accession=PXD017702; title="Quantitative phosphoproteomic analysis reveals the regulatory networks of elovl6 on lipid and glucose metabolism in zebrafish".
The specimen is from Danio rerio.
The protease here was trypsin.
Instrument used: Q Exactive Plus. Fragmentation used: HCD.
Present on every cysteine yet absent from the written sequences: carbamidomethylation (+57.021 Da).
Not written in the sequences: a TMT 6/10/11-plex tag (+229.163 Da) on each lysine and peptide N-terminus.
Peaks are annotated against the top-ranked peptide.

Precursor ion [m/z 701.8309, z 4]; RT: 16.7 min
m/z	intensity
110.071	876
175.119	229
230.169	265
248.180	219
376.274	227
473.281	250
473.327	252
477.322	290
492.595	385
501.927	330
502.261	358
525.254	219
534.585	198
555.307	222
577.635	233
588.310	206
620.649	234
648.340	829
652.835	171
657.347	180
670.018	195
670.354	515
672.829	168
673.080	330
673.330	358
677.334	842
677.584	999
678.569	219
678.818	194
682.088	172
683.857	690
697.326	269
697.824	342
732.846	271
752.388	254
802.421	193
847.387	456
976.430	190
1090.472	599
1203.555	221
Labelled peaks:
  175.119 y1
  473.281 y4
  588.310 y5
  847.387 y8
  976.430 y9
  1090.472 y10
  1203.555 y11
  697.326 b8++
  732.846 b9++
  534.585 b10+++
  555.307 b6-H3PO4++
  648.340 b8-H3PO4++
  683.857 b9-H3PO4++
  752.388 b10-H3PO4++
  677.334 precursor-H3PO4++++
  110.071 imm. H
  230.169 whole tag
  677.584 precursor-H3PO4++++ iso1
  697.824 b8++ iso1
Candidate: S(+79.97)NKHSDADAHLNEGSDDVAQR [55%] / SNKHS(+79.97)DADAHLNEGSDDVAQR [40%]
Protein match: Thymocyte nuclear protein 1 (thyn1, Q6PFL8)
Organism: Danio rerio